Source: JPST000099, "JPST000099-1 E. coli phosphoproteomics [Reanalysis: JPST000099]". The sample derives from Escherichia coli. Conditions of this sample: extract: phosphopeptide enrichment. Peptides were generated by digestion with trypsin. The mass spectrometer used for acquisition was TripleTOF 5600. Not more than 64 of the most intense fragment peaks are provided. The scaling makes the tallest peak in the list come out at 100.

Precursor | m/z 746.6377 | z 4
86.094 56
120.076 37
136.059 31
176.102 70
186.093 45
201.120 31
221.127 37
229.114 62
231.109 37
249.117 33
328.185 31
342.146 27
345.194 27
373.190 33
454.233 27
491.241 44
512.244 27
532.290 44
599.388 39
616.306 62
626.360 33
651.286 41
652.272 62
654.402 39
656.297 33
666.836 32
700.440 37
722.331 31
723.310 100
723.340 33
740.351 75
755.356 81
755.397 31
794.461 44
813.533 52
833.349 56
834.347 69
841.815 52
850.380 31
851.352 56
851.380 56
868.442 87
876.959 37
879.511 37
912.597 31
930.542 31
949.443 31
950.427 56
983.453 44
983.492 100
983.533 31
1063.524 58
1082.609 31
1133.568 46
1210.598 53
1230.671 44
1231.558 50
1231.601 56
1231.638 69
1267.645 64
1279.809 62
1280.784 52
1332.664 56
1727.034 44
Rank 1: DKPEDAVLDVQGIATVTPAIVQAC[Carbamidomethyl]TQ[Deamidated]DK
Estimated probability: 70%
Other possibilities: DKPEDAVLDVQGIATVTPAIVQ[Deamidated]AC[Carbamidomethyl]TQDK (10%); something unlisted (20%)
The doubt is over which residue is modified.
Measured neutral mass: 2982.522 Da
Peak identities, taking the likeliest candidate:
86.094 56 immonium L/I
120.076 37 unassigned
136.059 31 unassigned
176.102 70 unassigned
186.093 45 unassigned
201.120 31 unassigned
221.127 37 unassigned
229.114 62 unassigned
231.109 37 unassigned
249.117 33 unassigned
328.185 31 unassigned
342.146 27 unassigned
345.194 27 unassigned
373.190 33 unassigned
454.233 27 unassigned
491.241 44 unassigned
512.244 27 unassigned
532.290 44 unassigned
599.388 39 unassigned
616.306 62 y11++
626.360 33 unassigned
651.286 41 unassigned
652.272 62 y5
654.402 39 unassigned
656.297 33 b6
666.836 32 y12++
700.440 37 unassigned
722.331 31 unassigned
723.310 100 y6
723.340 33 unassigned
740.351 75 unassigned
755.356 81 b7
755.397 31 unassigned
794.461 44 unassigned
813.533 52 unassigned
833.349 56 y7-H2O
834.347 69 y7-NH3
841.815 52 unassigned
850.380 31 unassigned
851.352 56 y7
851.380 56 unassigned
868.442 87 b8
876.959 37 b17++
879.511 37 unassigned
912.597 31 unassigned
930.542 31 unassigned
949.443 31 unassigned
950.427 56 y8
983.453 44 b9
983.492 100 unassigned
983.533 31 unassigned
1063.524 58 y9
1082.609 31 unassigned
1133.568 46 unassigned
1210.598 53 b11
1230.671 44 unassigned
1231.558 50 unassigned
1231.601 56 y11
1231.638 69 unassigned
1267.645 64 b12
1279.809 62 unassigned
1280.784 52 unassigned
1332.664 56 y12
1727.034 44 unassigned